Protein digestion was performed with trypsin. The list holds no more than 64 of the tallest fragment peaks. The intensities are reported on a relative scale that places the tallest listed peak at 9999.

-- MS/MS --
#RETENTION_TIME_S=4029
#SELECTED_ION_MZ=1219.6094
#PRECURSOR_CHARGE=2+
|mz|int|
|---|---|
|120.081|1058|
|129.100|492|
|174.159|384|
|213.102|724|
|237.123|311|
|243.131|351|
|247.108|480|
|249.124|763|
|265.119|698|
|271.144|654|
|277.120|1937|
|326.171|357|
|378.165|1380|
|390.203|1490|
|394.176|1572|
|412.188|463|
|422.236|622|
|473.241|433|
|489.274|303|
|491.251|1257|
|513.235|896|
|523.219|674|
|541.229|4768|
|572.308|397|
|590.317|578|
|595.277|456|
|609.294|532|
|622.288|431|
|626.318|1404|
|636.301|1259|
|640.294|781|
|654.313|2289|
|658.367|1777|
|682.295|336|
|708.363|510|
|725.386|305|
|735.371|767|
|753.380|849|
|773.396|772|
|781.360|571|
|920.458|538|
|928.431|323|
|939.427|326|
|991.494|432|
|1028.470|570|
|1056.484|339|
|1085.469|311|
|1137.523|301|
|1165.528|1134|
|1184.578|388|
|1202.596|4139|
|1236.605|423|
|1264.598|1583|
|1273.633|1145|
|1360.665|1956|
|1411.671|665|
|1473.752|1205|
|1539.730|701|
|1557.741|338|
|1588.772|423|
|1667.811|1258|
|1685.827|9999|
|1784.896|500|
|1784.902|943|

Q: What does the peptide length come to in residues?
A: The peptide has 21 residues.

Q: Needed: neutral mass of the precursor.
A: 2437.204 Da, i.e. (m/z − 1.00728) × 2.

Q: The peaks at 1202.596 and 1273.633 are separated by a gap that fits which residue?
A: They sit 71.037 apart, and that matches alanine (A) (residue mass 71.037).

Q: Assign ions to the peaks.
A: 422.236 is y3, 658.367 is y5, 773.396 is y6, 920.458 is y7, 991.494 is y8, 1202.596 is y10, 1273.633 is y11, 1360.665 is y12, 1473.752 is y13, 1588.772 is y14, 1685.827 is y15, 1784.896 is y16, 265.119 is b2, 412.188 is b3, 541.229 is b4, 654.313 is b5, 753.380 is b6, 1236.605 is b11, 1184.578 is y10-H2O, 1667.811 is y15-H2O, 247.108 is b2-H2O, 394.176 is b3-H2O, 523.219 is b4-H2O, 636.301 is b5-H2O, 735.371 is b6-H2O, 237.123 is a2, 513.235 is a4, 626.318 is a5, 725.386 is a6, 249.124 is internal TF, 277.120 is internal FE, 326.171 is internal PDI, 378.165 is internal TFE, 390.203 is internal FEI, 489.274 is internal FEIV, 491.251 is internal TFEI, 682.295 is internal PNAFDH, 120.081 is F immonium

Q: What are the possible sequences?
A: YTFEIVPDISAPNAFDHVFQK
Est. probability: 0.99